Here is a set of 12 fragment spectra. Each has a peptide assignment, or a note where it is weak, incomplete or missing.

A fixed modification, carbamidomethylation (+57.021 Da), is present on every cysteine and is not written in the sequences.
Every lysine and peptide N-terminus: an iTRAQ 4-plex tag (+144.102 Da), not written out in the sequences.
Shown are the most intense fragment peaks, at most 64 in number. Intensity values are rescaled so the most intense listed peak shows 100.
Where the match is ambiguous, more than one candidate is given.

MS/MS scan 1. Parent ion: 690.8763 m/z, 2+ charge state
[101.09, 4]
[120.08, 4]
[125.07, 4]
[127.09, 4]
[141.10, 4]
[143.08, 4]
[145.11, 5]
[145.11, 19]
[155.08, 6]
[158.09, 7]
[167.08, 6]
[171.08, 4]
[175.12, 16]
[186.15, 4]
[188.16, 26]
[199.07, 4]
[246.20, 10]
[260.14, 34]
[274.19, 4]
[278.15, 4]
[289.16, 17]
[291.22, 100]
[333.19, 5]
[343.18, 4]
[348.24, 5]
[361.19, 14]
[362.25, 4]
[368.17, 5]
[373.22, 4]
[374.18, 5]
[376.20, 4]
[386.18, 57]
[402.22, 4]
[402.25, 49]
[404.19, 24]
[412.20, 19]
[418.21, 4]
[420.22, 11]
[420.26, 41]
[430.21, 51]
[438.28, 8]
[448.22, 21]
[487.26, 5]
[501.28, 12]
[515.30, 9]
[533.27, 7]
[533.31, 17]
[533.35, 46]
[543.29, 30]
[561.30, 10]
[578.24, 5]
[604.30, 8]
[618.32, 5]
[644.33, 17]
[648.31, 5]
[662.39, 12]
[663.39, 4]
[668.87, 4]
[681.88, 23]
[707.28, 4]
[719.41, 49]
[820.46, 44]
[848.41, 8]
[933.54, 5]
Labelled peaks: y1 +K (291.22), y2 +E (420.26), y3 +L (533.35), y4 +E (662.39), y5 +G (719.41), y6 +T (820.46), y7 +I (933.54), b1 +D (260.14), b2 +T (361.19), b3 +S (448.22), b4 +I (561.30), b7 +TGE (848.41), y1-NH3 (274.19), y2-H2O (402.25), y6-NH3++ (402.22), b2-H2O (343.18), b3-H2O (430.21), b4-H2O (543.29), a2 (333.19), a3 (420.22), a4 (533.31), precursor-H2O++ (681.88)
Match: DTSITGELEK [very strong]

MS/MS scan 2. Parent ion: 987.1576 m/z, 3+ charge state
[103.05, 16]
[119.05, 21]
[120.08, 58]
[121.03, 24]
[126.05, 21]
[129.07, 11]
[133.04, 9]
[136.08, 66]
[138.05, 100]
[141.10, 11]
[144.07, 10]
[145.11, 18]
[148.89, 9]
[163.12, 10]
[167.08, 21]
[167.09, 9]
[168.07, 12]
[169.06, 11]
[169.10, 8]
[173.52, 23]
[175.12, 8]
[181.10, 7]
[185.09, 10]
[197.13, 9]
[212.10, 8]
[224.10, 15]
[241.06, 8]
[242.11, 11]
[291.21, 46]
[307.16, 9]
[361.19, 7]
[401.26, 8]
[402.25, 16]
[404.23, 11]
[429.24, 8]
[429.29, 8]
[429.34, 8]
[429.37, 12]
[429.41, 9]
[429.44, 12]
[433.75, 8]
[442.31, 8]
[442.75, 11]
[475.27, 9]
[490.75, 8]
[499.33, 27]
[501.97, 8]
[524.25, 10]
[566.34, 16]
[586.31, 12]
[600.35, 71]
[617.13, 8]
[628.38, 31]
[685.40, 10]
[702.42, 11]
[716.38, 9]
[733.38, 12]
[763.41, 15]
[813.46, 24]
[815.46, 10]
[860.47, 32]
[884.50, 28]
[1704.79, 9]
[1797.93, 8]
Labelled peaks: y1 +R (175.12), y3 +QT (404.23), y5 +PV (600.35), y6 +Y (763.41), y7 +P (860.47), b3 +LLQ (499.33), b4 +E (628.38), b5 +G (685.40), b6 +Q (813.46), b7 +A (884.50), PSG-H2O internal (224.10), PSG internal (242.11), imm F (120.08), imm C(cam) (133.04), imm Y (136.08), whole tag (145.11)
Match: LLQEGQALEYVCPSGFYPYPVQTR [strong]

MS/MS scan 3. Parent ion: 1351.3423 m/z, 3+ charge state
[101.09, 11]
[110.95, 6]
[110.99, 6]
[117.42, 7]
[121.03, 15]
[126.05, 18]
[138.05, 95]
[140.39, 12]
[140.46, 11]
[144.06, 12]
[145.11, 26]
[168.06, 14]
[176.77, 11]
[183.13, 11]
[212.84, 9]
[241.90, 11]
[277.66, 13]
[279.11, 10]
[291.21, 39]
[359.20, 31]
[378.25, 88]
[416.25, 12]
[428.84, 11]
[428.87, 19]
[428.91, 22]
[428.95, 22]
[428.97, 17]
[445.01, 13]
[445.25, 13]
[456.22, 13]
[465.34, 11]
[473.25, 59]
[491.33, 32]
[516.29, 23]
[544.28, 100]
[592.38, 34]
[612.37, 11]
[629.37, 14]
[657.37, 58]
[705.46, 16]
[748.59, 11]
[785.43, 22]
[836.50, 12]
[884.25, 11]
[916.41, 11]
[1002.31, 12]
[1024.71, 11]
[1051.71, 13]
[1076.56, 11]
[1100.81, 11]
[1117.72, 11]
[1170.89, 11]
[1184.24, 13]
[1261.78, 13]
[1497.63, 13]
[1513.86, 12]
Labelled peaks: y1 +K (291.21), y2 +S (378.25), y3 +L (491.33), y4 +T (592.38), y5 +L (705.46), b2 +VD (359.20), b3 +N (473.25), b4 +A (544.28), b5 +L (657.37), b6 +Q (785.43), b3-NH3 (456.22), a3 (445.25), a4 (516.29), a5 (629.37), whole tag (145.11)
Match: VDNALQSGNSQESVTEQDSKDSTYSLSSTLTLSK [strong]

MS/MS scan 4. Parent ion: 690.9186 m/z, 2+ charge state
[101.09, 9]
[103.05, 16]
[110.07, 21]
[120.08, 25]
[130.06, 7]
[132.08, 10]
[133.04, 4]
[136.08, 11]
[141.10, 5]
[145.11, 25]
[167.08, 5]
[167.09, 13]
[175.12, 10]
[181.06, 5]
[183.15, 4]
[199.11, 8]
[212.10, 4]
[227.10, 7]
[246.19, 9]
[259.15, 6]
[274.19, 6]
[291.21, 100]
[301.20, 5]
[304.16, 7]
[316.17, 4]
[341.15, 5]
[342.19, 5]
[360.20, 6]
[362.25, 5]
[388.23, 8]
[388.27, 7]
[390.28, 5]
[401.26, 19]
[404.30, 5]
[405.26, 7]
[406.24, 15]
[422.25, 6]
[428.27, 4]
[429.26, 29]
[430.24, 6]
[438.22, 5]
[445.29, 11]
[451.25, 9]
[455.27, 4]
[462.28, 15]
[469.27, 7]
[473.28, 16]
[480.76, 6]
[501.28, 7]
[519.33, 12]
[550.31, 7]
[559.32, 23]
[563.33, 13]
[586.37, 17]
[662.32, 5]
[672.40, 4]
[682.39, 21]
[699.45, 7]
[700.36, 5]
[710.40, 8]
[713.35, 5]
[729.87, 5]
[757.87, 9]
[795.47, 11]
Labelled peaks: y1 +K (291.21), y2 +D (406.24), y3 +L (519.33), y4 +Y (682.39), y5 +I (795.47), b1 +N (259.15), b2 +T (360.20), b3 +L (473.28), b4 +I (586.37), b5 +I (699.45), y1-NH3 (274.19), y2-H2O (388.23), b2-H2O (342.19), b3-H2O (455.27), a3 (445.29), imm Y (136.08), whole tag (145.11)
Match: NTLIIYLDK [very strong]

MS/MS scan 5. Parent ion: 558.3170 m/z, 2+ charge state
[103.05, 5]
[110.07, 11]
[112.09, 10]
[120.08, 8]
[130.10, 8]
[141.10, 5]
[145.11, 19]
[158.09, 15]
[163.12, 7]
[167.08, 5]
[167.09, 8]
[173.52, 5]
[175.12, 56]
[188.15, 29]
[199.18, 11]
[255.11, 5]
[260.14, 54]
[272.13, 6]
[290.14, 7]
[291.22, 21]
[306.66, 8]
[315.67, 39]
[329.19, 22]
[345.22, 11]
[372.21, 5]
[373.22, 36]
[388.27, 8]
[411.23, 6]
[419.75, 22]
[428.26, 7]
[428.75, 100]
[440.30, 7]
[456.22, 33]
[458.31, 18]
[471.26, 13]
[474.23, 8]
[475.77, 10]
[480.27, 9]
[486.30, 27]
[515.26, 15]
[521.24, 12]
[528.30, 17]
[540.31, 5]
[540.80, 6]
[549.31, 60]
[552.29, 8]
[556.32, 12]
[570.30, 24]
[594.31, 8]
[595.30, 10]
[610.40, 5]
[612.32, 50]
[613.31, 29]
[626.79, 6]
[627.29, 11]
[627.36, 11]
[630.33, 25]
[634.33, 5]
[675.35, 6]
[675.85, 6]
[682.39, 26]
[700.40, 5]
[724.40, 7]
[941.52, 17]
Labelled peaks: y1 +R (175.12), y2 +D (290.14), y5 +PSR (630.33), y5++ (315.67), y6++ +L (372.21), y7++ +L (428.75), b1 +D (260.14), b2 +L (373.22), b3 +L (486.30), b7 (941.52), b7++ (471.26), y1-NH3 (158.09), y2-H2O (272.13), y5-H2O (612.32), y5-NH3 (613.31), y5-H2O++ (306.66), y7-H2O++ (419.75), a2 (345.22), a3 (458.31), precursor-H2O++ (549.31), PSRD internal (456.22), imm R-NH3 (112.09), whole tag (145.11)
Match: DLLPSRDR [strong]

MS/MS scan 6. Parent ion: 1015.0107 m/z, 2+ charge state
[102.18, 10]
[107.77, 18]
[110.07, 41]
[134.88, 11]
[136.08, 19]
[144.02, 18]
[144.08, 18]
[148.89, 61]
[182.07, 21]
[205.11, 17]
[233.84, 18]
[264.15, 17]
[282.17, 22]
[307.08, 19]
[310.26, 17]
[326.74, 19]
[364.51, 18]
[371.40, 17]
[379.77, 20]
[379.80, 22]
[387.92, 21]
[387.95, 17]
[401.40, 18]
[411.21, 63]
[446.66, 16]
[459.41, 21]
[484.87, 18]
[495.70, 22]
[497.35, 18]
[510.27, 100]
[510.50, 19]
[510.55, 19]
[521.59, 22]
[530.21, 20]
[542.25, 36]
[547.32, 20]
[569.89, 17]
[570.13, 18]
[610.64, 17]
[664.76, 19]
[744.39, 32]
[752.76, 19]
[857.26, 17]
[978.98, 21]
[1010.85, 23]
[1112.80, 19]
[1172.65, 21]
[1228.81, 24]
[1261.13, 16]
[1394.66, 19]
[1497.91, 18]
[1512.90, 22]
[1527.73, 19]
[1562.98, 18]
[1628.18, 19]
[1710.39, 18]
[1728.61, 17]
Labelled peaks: y4 (510.27), y13++ (744.39), b1 +H (282.17), b2 +E (411.21), b3 +M (542.25), imm H (110.07), imm Y (136.08)
Match: HEMPPHIYAIADTAYR [strong]

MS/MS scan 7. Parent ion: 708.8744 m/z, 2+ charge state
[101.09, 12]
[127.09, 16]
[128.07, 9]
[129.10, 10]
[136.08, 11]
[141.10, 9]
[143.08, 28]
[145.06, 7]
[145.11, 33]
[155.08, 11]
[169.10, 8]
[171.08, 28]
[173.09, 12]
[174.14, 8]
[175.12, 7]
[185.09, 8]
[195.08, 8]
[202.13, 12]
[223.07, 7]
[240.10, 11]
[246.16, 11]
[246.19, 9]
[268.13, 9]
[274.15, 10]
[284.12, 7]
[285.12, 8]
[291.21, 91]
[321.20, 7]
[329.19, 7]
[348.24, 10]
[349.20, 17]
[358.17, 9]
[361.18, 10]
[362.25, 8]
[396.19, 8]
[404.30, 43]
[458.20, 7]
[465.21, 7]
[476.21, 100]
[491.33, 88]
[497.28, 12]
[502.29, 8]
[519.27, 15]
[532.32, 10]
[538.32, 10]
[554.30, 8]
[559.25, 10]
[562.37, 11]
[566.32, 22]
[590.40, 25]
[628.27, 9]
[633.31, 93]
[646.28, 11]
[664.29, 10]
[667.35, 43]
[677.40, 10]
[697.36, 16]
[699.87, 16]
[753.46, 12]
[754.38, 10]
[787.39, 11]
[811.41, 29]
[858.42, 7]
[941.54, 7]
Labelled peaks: y1 +K (291.21), y2 +L (404.30), y3 +S (491.33), y4 +V (590.40), y5 +Y (753.46), y7 +TS (941.54), b1 +E (274.15), b2 +S (361.18), b3 +D (476.21), b5 +TS (664.29), b3-H2O (458.20), b4-H2O (559.25), b5-H2O (646.28), a1 (246.16), precursor-H2O++ (699.87), imm Y (136.08), whole tag (145.11)
Match: ESDTSYVSLK [very strong]

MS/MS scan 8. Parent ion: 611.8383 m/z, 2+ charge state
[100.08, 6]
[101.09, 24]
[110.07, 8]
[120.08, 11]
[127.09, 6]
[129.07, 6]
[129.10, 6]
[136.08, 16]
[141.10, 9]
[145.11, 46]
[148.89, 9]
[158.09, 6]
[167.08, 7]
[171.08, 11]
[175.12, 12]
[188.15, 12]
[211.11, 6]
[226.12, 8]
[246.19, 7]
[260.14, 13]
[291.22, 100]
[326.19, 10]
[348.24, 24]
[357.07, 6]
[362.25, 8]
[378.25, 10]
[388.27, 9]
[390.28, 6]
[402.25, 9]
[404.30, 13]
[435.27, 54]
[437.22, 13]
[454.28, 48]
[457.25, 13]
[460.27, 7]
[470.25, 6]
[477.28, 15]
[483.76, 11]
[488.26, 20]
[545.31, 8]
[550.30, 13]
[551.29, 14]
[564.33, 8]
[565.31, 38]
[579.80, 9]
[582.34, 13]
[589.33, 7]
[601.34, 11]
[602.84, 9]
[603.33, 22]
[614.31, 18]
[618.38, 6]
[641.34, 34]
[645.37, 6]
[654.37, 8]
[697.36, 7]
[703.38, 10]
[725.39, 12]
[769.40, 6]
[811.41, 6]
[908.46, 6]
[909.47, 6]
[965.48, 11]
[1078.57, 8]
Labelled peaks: y1 +K (291.22), y2 +Y (454.28), y3 +Q (582.34), y4 +D (697.36), y5 +N (811.41), y6 +P (908.46), y7 +G (965.48), b5 (641.34), b6 +Q (769.40), y3-H2O (564.33), y3-NH3 (565.31), precursor-H2O++ (602.84), precursor-NH3++ (603.33), imm Y (136.08), whole tag (145.11)
Match: LGPNDQYK [very strong]

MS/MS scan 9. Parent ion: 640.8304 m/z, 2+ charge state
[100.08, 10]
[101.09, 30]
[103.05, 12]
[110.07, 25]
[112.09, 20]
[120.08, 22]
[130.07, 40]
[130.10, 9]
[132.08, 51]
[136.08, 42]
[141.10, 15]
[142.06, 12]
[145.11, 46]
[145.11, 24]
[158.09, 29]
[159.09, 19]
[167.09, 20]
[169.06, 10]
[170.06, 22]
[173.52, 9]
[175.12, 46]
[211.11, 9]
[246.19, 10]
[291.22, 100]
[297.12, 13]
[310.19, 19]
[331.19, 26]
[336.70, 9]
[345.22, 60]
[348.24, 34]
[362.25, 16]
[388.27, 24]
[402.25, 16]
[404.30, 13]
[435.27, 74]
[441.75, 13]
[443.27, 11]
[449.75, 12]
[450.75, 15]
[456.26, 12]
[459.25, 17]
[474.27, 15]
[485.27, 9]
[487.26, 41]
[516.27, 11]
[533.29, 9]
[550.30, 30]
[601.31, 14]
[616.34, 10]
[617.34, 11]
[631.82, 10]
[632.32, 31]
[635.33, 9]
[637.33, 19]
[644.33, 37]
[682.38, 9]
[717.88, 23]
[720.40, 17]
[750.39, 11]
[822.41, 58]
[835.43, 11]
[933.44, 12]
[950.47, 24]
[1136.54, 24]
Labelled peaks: y1 +R (175.12), y3 +GL (345.22), y4 +E (474.27), y5 +Y (637.33), y7 +GQ (822.41), y8 +Q (950.47), b1 +W (331.19), b2 +Q (459.25), b3 +G (516.27), b4 +Q (644.33), y1-NH3 (158.09), y4-H2O (456.26), y8-NH3 (933.44), a4 (616.34), precursor-H2O++ (631.82), precursor-NH3++ (632.32), imm R-NH3 (112.09), imm Y (136.08), imm W (159.09), whole tag (145.11)
Match: WQGQYEGLR [very strong]

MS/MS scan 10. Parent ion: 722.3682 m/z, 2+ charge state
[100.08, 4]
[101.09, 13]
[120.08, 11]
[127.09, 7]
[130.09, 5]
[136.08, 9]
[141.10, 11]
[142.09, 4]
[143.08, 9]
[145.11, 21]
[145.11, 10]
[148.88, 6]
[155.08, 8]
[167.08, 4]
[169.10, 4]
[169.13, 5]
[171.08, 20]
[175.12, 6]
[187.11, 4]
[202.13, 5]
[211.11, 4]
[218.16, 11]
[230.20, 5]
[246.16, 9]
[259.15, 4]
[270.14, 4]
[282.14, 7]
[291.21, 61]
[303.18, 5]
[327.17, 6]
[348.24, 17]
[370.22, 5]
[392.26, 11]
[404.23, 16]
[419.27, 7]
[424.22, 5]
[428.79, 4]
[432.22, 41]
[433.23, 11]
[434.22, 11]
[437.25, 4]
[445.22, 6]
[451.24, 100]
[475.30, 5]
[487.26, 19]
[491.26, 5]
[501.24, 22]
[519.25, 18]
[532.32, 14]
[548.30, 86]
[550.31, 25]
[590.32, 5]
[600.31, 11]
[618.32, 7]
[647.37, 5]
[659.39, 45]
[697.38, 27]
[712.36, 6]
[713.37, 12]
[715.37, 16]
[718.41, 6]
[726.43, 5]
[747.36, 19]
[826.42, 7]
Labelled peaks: y1 +K (291.21), y2 +C (451.24), y3 +V (550.31), y4 +F (697.38), y5 +E (826.42), b1 +T (246.16), b2 +G (303.18), b3 +E (432.22), b4 +S (519.25), b5 +V (618.32), b6 +E (747.36), y2-NH3 (434.22), b4-H2O (501.24), b5-H2O (600.31), a1 (218.16), a3 (404.23), a4 (491.26), a5 (590.32), precursor-H2O++ (713.37), SV-H2O internal (169.10), SV internal (187.11), imm F (120.08), whole tag (145.11)
Match: TGESVEFVCK [very strong]

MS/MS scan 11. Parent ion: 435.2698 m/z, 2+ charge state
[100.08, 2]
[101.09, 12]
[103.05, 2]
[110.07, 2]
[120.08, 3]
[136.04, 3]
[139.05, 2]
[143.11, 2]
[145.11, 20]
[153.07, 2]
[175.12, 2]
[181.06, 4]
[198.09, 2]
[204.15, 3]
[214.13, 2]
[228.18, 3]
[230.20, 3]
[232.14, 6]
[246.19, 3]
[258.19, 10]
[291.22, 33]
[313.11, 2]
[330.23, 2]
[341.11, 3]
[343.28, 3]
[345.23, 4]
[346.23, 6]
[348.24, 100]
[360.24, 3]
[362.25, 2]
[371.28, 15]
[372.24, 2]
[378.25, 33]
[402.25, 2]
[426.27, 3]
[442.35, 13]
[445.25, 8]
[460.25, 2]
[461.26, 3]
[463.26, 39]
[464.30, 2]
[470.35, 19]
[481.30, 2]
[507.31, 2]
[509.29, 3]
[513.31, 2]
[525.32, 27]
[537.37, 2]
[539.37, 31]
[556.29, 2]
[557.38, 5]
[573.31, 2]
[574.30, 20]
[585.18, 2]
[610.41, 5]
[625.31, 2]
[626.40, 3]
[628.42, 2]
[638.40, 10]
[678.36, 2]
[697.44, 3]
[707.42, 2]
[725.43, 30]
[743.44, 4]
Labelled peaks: y1 +R (175.12), y3 +VA (345.23), y6 +VPP (638.40), b1 +S (232.14), b4 +VPP (525.32), b4-H2O (507.31), a1 (204.15), precursor-H2O++ (426.27), whole tag (145.11)
Match: SVPPVAR [moderate]

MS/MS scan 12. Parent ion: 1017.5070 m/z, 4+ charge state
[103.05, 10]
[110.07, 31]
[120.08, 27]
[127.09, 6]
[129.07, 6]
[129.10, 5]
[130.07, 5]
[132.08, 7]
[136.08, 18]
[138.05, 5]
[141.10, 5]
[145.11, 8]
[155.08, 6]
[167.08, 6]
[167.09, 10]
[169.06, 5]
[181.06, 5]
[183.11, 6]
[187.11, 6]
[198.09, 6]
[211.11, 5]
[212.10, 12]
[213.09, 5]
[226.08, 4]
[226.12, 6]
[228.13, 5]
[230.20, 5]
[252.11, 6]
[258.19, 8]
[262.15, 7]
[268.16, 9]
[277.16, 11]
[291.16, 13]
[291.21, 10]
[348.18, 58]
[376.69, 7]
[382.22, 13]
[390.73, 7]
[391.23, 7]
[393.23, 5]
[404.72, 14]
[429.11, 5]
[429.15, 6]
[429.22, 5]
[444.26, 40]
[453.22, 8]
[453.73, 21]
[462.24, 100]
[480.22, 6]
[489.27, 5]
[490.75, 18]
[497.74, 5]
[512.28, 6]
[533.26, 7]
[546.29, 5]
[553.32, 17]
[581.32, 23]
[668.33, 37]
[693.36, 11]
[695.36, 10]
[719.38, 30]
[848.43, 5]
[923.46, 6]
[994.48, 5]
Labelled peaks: y3 +FAR (393.23), y6 +PTQ (719.38), y7 +E (848.43), b3 +ALC (489.27), b4 +G (546.29), b5 +F (693.36), b7 +TE (923.46), b8 +A (994.48), imm F (120.08), imm Y (136.08), whole tag (145.11)
Match: ALCGFTEAAAQAAYLVGVSDPNSQAGQQGLVEPTQFAR [weak]

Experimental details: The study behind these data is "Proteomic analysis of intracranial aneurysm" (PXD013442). Taxonomy: Homo sapiens. Sample conditions: material: brain vessel tissue; groups in itraq mix: control and three intracranial aneurysm subgroups (pooled). Peptides were generated by digestion with trypsin. Acquired on LTQ Orbitrap with HCD.